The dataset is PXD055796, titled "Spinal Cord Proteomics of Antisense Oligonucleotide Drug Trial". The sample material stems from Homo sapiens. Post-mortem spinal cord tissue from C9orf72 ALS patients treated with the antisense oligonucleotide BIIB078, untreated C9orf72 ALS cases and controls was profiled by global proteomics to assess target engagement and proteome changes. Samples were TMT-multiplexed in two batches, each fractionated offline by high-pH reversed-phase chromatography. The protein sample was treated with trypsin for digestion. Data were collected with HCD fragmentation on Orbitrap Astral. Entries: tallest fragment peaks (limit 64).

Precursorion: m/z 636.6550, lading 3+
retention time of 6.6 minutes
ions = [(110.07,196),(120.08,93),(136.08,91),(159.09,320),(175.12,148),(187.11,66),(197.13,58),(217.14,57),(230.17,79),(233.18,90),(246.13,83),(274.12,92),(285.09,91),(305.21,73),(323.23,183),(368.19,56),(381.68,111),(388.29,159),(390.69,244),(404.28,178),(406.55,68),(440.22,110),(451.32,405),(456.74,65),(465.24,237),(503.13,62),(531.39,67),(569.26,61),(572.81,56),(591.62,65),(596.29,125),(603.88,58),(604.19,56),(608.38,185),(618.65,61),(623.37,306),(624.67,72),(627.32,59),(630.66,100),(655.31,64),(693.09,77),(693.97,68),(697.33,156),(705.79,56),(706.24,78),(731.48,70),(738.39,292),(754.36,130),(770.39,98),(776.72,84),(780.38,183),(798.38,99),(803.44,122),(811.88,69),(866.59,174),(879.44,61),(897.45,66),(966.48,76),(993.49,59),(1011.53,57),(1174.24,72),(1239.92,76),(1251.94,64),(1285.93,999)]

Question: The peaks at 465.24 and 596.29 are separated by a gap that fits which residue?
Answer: The two peaks differ by 131.05; this matches methionine (M), residue mass 131.04.

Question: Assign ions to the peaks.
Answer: 159.09 (imm W), 305.21 (intact tag), 451.32 (y1), 465.24 (b1), 596.29 (b2), 623.37 (y3), 697.33 (b3), 738.39 (y4), 770.39 (a4), 780.38 (b4-18), 798.38 (b4), 879.44 (b5-18), 897.45 (b5), 966.48 (b6-18), 993.49 (y6-18)

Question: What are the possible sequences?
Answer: [+304.2071]-C[+57.0215]MTTVSWDGDK[+304.2071] (confident, 99%)